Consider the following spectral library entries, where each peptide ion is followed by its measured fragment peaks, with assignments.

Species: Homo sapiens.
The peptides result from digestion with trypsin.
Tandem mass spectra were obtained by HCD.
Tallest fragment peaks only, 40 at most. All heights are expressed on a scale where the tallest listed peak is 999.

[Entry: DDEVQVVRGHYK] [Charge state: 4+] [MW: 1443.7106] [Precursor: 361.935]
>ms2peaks
101.0715:199 immonium Q,
102.0555:202 immonium E,
110.0718:178 immonium H,
111.1172:132,
117.1025:120,
120.0812:259,
129.1025:585 y1-H2O,
130.0866:405 y1-NH3,
136.0760:515 immonium Y,
145.0973:177,
147.1131:520 y1,
183.1131:719,
185.0560:681,
201.1240:161,
203.0667:341 a2,
211.1081:134,
217.0820:177 int DE-CO,
231.0614:332 b2,
245.0776:110 int DE,
310.1765:275 y2,
316.6861:159,
323.5194:198,
323.8487:511,
330.6826:224 y5++,
360.1034:235 b3,
371.2370:342,
380.2173:403 y6++,
404.2508:185,
406.7532:122,
420.7338:109,
429.7512:618 y7++,
476.2633:123,
484.7755:155,
485.2682:999 y8-NH3++,
493.7813:473 y8++,
543.3151:172 y9++,
549.3272:161,
622.3204:146,
660.3576:237 y5,
677.3845:102
Match probability: 99%

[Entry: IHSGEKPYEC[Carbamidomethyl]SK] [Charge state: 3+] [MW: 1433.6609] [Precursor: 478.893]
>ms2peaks
110.0719:609 immonium H,
128.0710:85,
129.1027:944 y1-H2O,
130.0866:127 y1-NH3,
134.9937:90,
147.1131:165 y1,
166.0615:622,
178.1342:108,
208.9766:72,
217.1342:185,
223.1558:265 a2,
225.0988:221 int HS,
234.1241:406,
240.1348:187,
245.1291:337,
251.1508:999 b2,
338.1827:128 b3,
358.2137:166,
362.1544:77,
392.1652:325 y6++,
393.1589:71,
411.1628:185 int HSGE,
421.1908:80,
426.1194:502,
434.7388:73,
435.1916:146,
441.1971:414 y11+++,
448.7368:74,
521.2473:107 b9++,
524.2477:167 b5,
539.1920:181,
539.2623:77,
592.7626:515 y10++,
646.3194:88,
652.2678:96,
652.7886:80 y11-NH3++,
661.2925:131 y11++,
686.2717:209 y5,
759.4050:168,
783.3245:608 y6
Match probability: 90%

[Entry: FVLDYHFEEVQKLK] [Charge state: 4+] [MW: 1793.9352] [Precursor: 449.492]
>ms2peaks
110.0717:53 immonium H,
120.0811:999 immonium F,
129.1024:130 y1-H2O,
130.0864:47 y1-NH3,
136.0758:64 immonium Y,
147.1129:73 y1,
183.1129:84,
185.1649:114 int VL-CO,
201.1234:89 int LD-CO,
213.1599:39 int VL,
219.1493:922 a2,
229.1184:105 int LD,
240.1344:37,
247.1442:201 b2,
260.1968:72 y2,
301.1296:144 int YH,
363.0248:42,
388.2919:59 y3,
416.1569:72 int DYH,
498.3392:47 y4-H2O,
499.3253:71 y4-NH3,
510.7903:41 y8++,
516.3503:120 y4,
516.9399:74 y12+++,
529.2401:37 int LDYH,
579.3200:88 y9++,
615.4196:70 y5,
660.8512:142 y10++,
692.2690:32,
706.2831:42,
709.8558:32 y11-NH3++,
718.3649:236 y11++,
744.4606:59 y6,
774.9066:53 y12++,
805.3503:49,
821.3070:39,
873.5055:58 y7,
874.4982:39,
934.3954:93,
1020.5747:97 y8
Match probability: 99%

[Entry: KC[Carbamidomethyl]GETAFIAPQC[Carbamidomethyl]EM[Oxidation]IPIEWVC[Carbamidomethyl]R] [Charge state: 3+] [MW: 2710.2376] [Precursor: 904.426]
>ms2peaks
120.0818:90 immonium F,
129.1030:74,
136.0766:73,
137.1172:261,
155.1282:56,
183.1499:80,
226.1197:125 int PQ,
228.0991:93,
233.1306:56,
269.1711:117,
335.1509:79 y2,
432.2366:79,
434.2191:94 y3,
437.1183:65 int C[Carbamidomethyl]EM[Oxidation],
480.2448:118 y7++,
515.1941:72 int PQC[Carbamidomethyl]E,
620.3012:152 y4,
647.2832:82 b6,
662.2299:116 int PQC[Carbamidomethyl]EM[Oxidation],
749.3402:166 y5,
775.3136:92 int PQC[Carbamidomethyl]EM[Oxidation]I,
794.3535:131 b7,
820.7827:91,
821.1256:193,
846.3498:56,
867.3993:214 y13++,
902.4920:135,
902.8148:267,
907.4372:208 b8,
917.4882:86,
959.4818:999 y7,
978.4768:479 b9,
1032.5098:121,
1072.5704:115 y8,
1074.5535:74,
1168.6239:85,
1203.5886:55 b11,
1219.6057:60 y9,
1231.1855:96,
1267.6927:69
Match probability: 99%